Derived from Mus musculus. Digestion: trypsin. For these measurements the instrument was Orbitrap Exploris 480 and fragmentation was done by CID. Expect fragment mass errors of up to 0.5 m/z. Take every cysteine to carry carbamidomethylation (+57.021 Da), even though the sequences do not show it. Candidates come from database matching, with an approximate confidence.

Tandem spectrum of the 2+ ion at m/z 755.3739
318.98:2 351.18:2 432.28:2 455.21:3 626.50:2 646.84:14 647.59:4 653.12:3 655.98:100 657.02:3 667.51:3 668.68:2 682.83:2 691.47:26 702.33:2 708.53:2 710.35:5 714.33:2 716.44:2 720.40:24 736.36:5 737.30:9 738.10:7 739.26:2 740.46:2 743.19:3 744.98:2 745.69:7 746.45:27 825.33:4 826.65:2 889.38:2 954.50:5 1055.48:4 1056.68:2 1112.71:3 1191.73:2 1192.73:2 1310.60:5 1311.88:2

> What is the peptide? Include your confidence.
GAAPTGTEYETLTAK
Estimated probability: 99%

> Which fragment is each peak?
y4: 432.28
b6: 455.21
y12-H2O(2+): 646.84
y12(2+): 655.98
y13(2+): 691.47
p-H2O(2+): 746.45
y7: 825.33
y8: 954.50
y9: 1055.48
y12: 1310.60

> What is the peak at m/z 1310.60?
The signal at m/z 1310.60 is annotated y12: the last 12 residues (PTGTEYETLTAK), charge 1+.